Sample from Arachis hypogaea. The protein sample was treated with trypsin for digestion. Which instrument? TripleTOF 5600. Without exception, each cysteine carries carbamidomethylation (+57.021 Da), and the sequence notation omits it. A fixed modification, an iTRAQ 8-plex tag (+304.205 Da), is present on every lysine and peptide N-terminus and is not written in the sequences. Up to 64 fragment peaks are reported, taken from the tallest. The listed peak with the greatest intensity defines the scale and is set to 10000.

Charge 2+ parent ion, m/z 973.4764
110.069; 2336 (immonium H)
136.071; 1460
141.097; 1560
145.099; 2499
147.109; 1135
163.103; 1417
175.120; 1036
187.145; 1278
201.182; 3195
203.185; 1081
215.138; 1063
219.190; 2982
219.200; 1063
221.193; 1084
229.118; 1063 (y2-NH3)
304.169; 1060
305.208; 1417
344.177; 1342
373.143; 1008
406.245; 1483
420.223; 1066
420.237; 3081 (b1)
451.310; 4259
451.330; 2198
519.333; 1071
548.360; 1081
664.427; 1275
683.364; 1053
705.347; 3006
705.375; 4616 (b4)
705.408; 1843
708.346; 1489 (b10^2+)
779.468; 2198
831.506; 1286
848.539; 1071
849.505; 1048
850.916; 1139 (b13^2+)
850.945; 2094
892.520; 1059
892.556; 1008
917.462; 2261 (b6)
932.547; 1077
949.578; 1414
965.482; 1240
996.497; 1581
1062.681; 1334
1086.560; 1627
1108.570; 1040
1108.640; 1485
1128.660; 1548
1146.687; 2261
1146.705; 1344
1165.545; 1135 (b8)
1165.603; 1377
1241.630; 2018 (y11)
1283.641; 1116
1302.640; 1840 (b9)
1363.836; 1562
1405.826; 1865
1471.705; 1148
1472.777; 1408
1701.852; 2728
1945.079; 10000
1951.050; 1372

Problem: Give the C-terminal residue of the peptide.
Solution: It is asparagine (N).

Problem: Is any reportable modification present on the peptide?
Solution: No, none to report.

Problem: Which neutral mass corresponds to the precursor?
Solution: That works out to 1944.938 Da: (m/z − 1.00728) × 2.

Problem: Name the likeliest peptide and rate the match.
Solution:
1. DIGDPDFTHIGIDIN: confident, 99%

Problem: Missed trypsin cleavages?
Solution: Count: 0.

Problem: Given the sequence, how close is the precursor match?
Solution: Referenced to the computed m/z of 973.4941, the error is -18.1 ppm.

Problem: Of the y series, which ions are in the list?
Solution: y11.